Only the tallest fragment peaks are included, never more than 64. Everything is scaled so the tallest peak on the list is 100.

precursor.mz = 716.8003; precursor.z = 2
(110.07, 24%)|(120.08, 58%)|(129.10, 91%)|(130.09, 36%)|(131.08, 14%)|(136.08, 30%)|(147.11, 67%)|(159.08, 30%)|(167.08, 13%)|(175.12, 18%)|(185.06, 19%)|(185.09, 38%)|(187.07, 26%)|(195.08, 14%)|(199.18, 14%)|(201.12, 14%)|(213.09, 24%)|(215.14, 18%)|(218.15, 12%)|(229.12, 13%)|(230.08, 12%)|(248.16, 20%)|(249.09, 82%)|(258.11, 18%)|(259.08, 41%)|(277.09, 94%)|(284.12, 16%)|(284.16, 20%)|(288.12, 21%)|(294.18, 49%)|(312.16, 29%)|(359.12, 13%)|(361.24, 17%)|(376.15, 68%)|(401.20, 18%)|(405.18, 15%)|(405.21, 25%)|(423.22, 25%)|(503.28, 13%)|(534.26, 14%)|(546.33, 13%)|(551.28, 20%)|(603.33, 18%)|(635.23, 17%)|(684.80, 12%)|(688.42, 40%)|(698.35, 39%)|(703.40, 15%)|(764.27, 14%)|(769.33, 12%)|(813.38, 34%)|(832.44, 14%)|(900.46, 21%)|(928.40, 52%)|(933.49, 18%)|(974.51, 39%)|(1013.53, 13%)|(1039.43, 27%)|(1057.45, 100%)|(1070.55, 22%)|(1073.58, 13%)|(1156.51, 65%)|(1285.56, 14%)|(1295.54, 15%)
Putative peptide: M(ox)EVEDDFQEFK
Assignment confidence: 0.99
Bond coverage: 10 of 10
Observed mass: 1431.586 Da
Residues whose order the peaks leave open: none
Peak annotations: F immonium at 120.08 | y1-H2O at 129.10 | y1-NH3 at 130.09 | y1 at 147.11 | internal EV-CO at 201.12 | b2-CH4SO at 213.09 | internal EV at 229.12 | a2 at 249.09 | internal QE at 258.11 | b2-H2O at 259.08 | b2 at 277.09 | y2 at 294.18 | b3-CH4SO at 312.16 | b3 at 376.15 | internal FQE at 405.18 | y3-H2O at 405.21 | y3 at 423.22 | y4-NH3 at 534.26 | y4 at 551.28 | prec-CH4SO++ at 684.80 | y5 at 698.35 | y6 at 813.38 | y7 at 928.40 | y8-H2O at 1039.43 | y8 at 1057.45 | y9 at 1156.51 | y10 at 1285.56
Apparently also in the isolation window: TGEVVREELGM(ox)TEDQVLTK, 3+, precursor 717.36. Ions: b2 at 159.08 | y2 at 248.16 | b3 at 288.12 | y3 at 361.24 | y6 at 703.40 | y7 at 832.44 | y8 at 933.49 | b9 at 1013.53 | b10 at 1070.55

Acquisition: Enzymatic digestion was performed using trypsin. Instrument and fragmentation method: Orbitrap Exploris 480, HCD.